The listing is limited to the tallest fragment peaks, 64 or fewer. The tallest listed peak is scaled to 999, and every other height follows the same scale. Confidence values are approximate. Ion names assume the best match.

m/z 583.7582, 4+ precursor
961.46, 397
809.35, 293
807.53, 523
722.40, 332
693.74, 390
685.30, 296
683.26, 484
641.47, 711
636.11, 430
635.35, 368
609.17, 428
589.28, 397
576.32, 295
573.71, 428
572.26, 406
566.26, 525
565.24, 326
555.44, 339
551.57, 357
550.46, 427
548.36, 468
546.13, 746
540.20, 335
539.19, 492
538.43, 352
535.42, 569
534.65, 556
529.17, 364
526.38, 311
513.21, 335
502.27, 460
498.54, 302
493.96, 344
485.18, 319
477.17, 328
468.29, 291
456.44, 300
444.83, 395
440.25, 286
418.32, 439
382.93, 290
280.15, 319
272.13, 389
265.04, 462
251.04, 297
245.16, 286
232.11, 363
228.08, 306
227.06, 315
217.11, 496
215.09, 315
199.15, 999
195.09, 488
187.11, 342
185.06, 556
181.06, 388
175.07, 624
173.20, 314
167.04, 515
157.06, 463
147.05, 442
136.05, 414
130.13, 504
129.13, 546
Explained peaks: 175.07 = y1 +R; 232.11 = y2 +G; 418.32 = y4 +GE; 546.13 = y5 +Q; 683.26 = y6 +H; 693.74 = y12²⁺; 807.53 = y14²⁺ +NL; 576.32 = y15³⁺ +L; 245.16 = b2 +DE; 468.29 = b9-H3PO4²⁺; 217.11 = a2; 685.30 = y12-NH3²⁺ or y12-H2O²⁺
Candidates:
- DEPS(ph)PLNLSHHNLDHQGEGR - 0.95
Mods: phosphorylation on S4
Chemical formula: C93H143N32O37P
Monoisotopic mass: 2331.0030 Da
Species: Mus musculus
Neutral mass: 2331.004 Da

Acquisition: Sample: Mus musculus. Instrument for these spectra: Orbitrap Fusion Lumos. Fragment m/z values are accurate only to about 0.5.